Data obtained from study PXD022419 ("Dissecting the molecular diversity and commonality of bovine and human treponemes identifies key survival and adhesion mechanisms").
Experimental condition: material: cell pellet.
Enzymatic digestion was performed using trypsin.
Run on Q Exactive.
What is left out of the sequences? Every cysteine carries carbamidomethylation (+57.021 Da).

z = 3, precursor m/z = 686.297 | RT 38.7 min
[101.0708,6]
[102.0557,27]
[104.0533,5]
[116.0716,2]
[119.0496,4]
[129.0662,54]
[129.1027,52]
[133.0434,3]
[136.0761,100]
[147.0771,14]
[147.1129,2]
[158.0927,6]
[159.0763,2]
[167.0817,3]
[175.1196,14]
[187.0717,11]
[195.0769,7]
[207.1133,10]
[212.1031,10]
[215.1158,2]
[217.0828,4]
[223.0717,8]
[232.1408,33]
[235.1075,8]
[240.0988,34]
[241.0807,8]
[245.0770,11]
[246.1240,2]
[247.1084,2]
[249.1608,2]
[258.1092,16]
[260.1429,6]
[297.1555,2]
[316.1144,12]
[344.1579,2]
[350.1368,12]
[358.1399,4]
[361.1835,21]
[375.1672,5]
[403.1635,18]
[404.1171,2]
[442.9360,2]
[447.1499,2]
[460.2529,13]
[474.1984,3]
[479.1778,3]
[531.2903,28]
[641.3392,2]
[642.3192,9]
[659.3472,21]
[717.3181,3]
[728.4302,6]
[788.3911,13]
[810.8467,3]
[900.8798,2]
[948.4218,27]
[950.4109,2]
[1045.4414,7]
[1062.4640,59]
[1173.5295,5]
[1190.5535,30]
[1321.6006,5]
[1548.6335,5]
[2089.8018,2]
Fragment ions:
y1 175.1196
y2 232.1408
y3 361.1835
y4 460.2529
y5 531.2903
y6 659.3472
y7 788.3911
y8 948.4218
y9 1062.4640
y10 1190.5535
y11 1321.6006
b2 258.1092
y1-NH3 158.0927
y2-NH3 215.1158
y3-NH3 344.1579
y6-H2O 641.3392
y6-NH3 642.3192
y9-NH3 1045.4414
y10-NH3 1173.5295
y12-NH3^2 717.3181
y13-NH3 1548.6335
b2-H2O 240.0988
b2-NH3 241.0807
b3-H2O 403.1635
b4-H2O 474.1984
a1 102.0557
internal-AD-CO 159.0763
internal-AD 187.0717
internal-YA-CO 207.1133
internal-DE-CO 217.0828
internal-YA 235.1075
internal-DE 245.0770
internal-MK 260.1429
internal-ADE 316.1144
internal-YAD 350.1368
internal-YADE 479.1778
Imm-Q 101.0708
Imm-M 104.0533
Imm-C(cam) 133.0434
Imm-Y 136.0761
Top hit: EQYADEMKNCEQAVEGR
Match confidence: 99%
Other possibilities: none
Modifications: only the fixed ones | Elemental formula: C82H129N25O33S2 | Share of listed intensity explained: 76% | Neutral mass: 2055.869 Da | Order not fixed by the main ion series: E1-Q2, Y3-E6